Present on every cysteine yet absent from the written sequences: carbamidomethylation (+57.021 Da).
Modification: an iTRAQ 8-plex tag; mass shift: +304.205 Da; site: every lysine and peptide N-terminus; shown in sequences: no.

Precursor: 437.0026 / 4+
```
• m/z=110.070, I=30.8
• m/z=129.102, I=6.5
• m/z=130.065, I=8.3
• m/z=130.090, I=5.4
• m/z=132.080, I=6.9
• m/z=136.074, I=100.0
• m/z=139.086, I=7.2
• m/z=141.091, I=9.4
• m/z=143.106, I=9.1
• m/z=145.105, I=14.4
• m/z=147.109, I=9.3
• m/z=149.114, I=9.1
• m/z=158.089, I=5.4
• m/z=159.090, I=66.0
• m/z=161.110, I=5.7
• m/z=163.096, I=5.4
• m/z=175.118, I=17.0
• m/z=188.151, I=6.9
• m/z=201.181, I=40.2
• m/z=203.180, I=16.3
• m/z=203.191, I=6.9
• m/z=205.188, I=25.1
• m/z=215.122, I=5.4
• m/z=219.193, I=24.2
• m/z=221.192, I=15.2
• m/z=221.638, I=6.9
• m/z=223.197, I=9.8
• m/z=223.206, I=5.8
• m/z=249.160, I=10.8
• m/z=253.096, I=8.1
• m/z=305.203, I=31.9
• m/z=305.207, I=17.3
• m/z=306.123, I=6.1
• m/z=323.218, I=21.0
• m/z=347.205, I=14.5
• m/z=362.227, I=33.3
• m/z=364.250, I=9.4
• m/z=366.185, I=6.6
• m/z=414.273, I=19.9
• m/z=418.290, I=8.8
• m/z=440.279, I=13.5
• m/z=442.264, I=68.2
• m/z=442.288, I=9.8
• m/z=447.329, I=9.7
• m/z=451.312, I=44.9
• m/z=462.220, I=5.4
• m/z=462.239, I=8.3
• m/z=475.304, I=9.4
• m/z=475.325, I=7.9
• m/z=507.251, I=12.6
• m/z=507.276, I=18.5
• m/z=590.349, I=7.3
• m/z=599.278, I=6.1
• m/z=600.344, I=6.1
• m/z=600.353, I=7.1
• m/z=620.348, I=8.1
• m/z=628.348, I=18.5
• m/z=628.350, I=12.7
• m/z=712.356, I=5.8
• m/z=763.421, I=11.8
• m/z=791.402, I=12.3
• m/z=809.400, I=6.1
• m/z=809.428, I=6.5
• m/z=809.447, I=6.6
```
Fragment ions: 451.312 = y1, 442.264 = b1, 221.638 = b1++, 628.350 = b2, 791.402 = b3, 414.273 = a1, 600.353 = a2, 763.421 = a3, 110.070 = immonium H, 136.074 = immonium Y, 159.090 = immonium W, 305.207 = whole tag
Interpretation: HWYLQYVK (very likely, 85%)
Elemental formula: C71[13C]14H125N19[15N]2O18
Calculated mass: 1743.9922 Da
Precursor mass error: -6.2 ppm
Explained intensity: 40%
Bonds covered: 4 of 7
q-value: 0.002
Protein: Ubiquitin-like domain-containing protein (OASL, A0ABI7YZC6)
Residues the ladder does not order: L4-V7

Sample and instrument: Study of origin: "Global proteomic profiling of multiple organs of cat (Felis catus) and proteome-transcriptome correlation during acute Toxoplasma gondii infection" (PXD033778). Sampled organism(s): Felis catus. Conditions of this sample: time: 7 days post-infection. The protein sample was treated with trypsin for digestion. Instrument used: TripleTOF 5600.